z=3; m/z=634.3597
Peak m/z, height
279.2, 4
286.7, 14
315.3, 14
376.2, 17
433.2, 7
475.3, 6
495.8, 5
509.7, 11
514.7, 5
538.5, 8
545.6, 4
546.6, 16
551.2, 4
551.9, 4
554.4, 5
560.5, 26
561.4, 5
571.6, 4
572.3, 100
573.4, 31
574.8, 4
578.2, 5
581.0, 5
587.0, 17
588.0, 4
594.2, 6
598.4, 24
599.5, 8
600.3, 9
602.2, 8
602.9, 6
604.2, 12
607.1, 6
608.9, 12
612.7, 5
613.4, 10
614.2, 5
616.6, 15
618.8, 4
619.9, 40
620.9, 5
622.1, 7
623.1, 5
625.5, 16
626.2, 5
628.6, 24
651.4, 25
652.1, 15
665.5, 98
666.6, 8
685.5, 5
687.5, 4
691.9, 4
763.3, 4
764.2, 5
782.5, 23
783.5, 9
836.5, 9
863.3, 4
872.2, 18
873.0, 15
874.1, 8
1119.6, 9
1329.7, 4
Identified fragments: [(572.3, "y3"), (665.5, "b9^2"), (573.4, "y3 13C"), (560.5, "b7^2"), (628.6, "p-18^3"), (782.5, "y5"), (376.2, "y1"), (286.7, "y3^2"), (315.3, "b3^2"), (608.9, "b8^2"), (509.7, "b6^2"), (783.5, "y5 13C"), (1119.6, "b7"), (600.3, "b8-17^2 or b8-18^2"), (475.3, "y2"), (685.5, "y4"), (554.4, "y3-18"), (1329.7, "b9")]
Rank 1: (tmt)-QRDQTC(cam)TPIPVK(tmt), probability 0.99
PTMs: a TMT 6/10/11-plex tag on the N-terminus, carbamidomethylation on C6 and a TMT 6/10/11-plex tag on K12
Chemical formula: C76[13C]8H143N21[15N]2O24S
Calculated monoisotopic mass: 1900.0606 Da
Error: -1.8 ppm
Explained intensity: 51%
Source protein: Dihydropyrimidinase (Dpys, Q63150)
Protein positions: 478-489

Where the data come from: The analysed material came from Rattus norvegicus. The sample: strain: Han Wistar (RjHan:WI); time: 12 weeks on diet; diet: CDAA and CSAA animals mixed in one TMT plex. Protease for the digest: trypsin. Fragmentation: CID; instrument: Orbitrap Fusion Lumos. Fragment m/z values are accurate only to about 0.5.